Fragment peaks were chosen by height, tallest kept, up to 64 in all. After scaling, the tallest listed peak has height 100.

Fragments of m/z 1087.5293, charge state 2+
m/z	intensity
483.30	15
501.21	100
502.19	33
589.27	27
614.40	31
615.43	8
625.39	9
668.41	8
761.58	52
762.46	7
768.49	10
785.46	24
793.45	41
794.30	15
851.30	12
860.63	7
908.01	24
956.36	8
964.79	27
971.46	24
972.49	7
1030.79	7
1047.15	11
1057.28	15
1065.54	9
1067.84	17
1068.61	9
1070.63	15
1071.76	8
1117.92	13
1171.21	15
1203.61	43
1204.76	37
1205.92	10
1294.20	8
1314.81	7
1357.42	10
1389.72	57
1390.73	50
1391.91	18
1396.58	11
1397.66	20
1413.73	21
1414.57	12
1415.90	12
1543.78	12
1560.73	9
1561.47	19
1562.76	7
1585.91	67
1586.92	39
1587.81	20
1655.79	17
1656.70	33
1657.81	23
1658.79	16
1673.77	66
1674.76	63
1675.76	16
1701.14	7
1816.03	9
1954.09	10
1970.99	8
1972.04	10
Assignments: y5 = 501.21; y6 +L = 614.40; y7 +F = 761.58; y8 +V = 860.63; y11 +NND = 1203.61; y12 +W = 1389.72; y14 +PV = 1585.91; y14²⁺ = 793.45; y15²⁺ +D = 851.30; y16²⁺ +N = 908.01; y17²⁺ +I = 964.79; b5 = 589.27; b7 +PV = 785.46; b8 +W = 971.46; b12 = 1413.73; b13 +F = 1560.73; b14 +L = 1673.77; b17 +PTV = 1970.99; y5-H2O = 483.30; b6-H2O = 668.41; b7-NH3 = 768.49; b12-NH3 = 1396.58; b13-NH3 = 1543.78; b14-H2O = 1655.79; y5+i = 502.19; y6+i = 615.43; y7+i = 762.46; b8+i = 972.49; y11+i = 1204.76; y12+i = 1390.73; b12+i = 1414.57; y14+i = 1586.92; b14+i = 1674.76; b17+i = 1972.04
Matches:
1) DMINDPVWNNDVFLPTVGK (confidence 99%)
Mods: none; Elemental formula: C98H148N24O30S; Bonds covered: 11 of 18; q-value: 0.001; Observed mass: 2173.044 Da

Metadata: The study characterises the proteome of decellularized normal human breast tissue extracellular matrix and the tissue matrix gel hydrogel derived from it, to check that the hydrogel preserves native matrix proteins, especially collagens. Breast tissue from two mastectomy patients was decellularized, freeze-dried and analysed by LC-MS/MS. These runs cover the decellularized matrix samples. For digestion, trypsin was used. Fragmentation was carried out by CID. Fragments were measured at unit resolution, so match them within 0.5 m/z.